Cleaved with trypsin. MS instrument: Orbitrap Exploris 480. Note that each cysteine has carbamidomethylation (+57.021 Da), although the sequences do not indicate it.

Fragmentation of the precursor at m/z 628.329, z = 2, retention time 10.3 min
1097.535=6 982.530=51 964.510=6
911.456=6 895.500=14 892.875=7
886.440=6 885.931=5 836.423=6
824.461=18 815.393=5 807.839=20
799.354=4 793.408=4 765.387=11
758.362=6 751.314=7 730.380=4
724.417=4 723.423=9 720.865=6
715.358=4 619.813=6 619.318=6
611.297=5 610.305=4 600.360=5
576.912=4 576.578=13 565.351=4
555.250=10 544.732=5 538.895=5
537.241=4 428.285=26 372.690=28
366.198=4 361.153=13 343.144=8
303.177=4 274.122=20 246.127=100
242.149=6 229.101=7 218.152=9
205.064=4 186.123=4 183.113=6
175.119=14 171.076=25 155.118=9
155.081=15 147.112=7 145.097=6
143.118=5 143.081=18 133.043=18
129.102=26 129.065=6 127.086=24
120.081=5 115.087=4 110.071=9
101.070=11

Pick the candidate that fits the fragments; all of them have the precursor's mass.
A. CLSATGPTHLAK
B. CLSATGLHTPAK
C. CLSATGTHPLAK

Option C, CLSATGTHPLAK.

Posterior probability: 0.99
Fragment assignments: 147.112 y1 | 218.152 y2 | 428.285 y4 | 565.351 y5 | 723.423 y7 | 824.461 y8 | 895.500 y9 | 982.530 y10 | 274.122 b2 | 361.153 b3 | 129.102 y1-H2O | 964.510 y10-H2O | 343.144 b3-H2O | 133.043 a1 | 246.127 a2 | 619.318 precursor-H2O++ | 619.813 precursor-NH3++ | 110.071 immonium H